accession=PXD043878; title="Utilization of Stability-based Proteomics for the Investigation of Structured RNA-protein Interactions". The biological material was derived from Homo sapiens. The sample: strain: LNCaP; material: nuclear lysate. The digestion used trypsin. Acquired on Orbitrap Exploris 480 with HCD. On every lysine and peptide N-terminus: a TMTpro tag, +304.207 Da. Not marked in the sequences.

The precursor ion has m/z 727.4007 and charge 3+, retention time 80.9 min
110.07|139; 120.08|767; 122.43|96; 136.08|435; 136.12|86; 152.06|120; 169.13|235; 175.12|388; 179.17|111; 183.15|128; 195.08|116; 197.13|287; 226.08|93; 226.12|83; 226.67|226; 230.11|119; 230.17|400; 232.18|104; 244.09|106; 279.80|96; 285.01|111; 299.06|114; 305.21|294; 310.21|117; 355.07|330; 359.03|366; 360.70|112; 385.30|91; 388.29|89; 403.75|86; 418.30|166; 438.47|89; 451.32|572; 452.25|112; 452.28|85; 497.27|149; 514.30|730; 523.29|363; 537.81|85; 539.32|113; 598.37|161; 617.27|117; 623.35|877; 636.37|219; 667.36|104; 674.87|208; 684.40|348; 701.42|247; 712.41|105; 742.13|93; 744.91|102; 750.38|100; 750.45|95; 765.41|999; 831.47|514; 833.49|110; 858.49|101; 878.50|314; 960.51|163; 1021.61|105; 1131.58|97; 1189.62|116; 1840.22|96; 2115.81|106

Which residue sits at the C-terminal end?
Arginine, written R.

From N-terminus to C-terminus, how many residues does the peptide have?
It has 16 residues.

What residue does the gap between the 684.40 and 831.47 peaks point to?
Gap: 147.07 | Match: phenylalanine (F) | Residue mass: 147.07

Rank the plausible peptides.
M[Oxidation]ALELLTQEFGIPIER
Certainty: confident, 99%

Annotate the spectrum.
F immonium 120.08
y1 175.12
intact tag 305.21
b1 452.25
y4-NH3 497.27
y4 514.30
b2 523.29
b3 636.37
y6 684.40
b4-CH4SO 701.42
b4 765.41
y7 831.47
b5 878.50
y8 960.51
y10 1189.62